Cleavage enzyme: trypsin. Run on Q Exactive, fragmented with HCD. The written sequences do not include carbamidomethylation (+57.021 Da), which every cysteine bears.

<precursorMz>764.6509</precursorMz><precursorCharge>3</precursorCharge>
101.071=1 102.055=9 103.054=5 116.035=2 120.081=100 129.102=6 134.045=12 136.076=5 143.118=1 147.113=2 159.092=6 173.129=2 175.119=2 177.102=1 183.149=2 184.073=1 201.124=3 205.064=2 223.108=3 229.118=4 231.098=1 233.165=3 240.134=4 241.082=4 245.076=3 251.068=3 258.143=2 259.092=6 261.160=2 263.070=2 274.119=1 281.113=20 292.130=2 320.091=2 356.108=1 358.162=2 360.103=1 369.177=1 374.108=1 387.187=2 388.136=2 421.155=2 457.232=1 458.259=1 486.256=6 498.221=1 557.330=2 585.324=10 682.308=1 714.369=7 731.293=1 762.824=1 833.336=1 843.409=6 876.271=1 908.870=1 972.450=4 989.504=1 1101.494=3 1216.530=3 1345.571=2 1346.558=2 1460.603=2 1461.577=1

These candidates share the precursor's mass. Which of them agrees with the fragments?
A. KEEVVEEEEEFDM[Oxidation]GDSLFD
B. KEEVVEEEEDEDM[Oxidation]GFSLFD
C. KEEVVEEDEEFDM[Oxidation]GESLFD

Pick B, KEEVVEEEEDEDM[Oxidation]GFSLFD.

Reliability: 0.99
Marked peaks: 102.055 = immonium E | 116.035 = y1-H2O | 120.081 = immonium F | 134.045 = y1 | 173.129 = SL-CO internal | 201.124 = SL internal | 205.064 = M[Oxidation]G internal | 229.118 = EV internal | 231.098 = EE-CO internal | 233.165 = LF-CO internal | 240.134 = b2-H2O | 241.082 = EE-H2O internal | 245.076 = ED internal | 258.143 = b2 | 259.092 = EE internal | 261.160 = LF internal | 263.070 = DM[Oxidation] internal | 274.119 = GFS-H2O internal | 281.113 = y2 | 292.130 = GFS internal | 320.091 = DM[Oxidation]G internal | 358.162 = EEV internal | 360.103 = DED internal | 369.177 = b3-H2O | 387.187 = b3 | 388.136 = EEE internal | 457.232 = EEVV internal | 458.259 = a4 | 486.256 = b4 | 557.330 = a5 | 585.324 = b5 | 714.369 = b6 | 843.409 = b7 | 972.450 = b8 | 1101.494 = b9 | 1216.530 = b10 | 1345.571 = b11 | 1460.603 = b12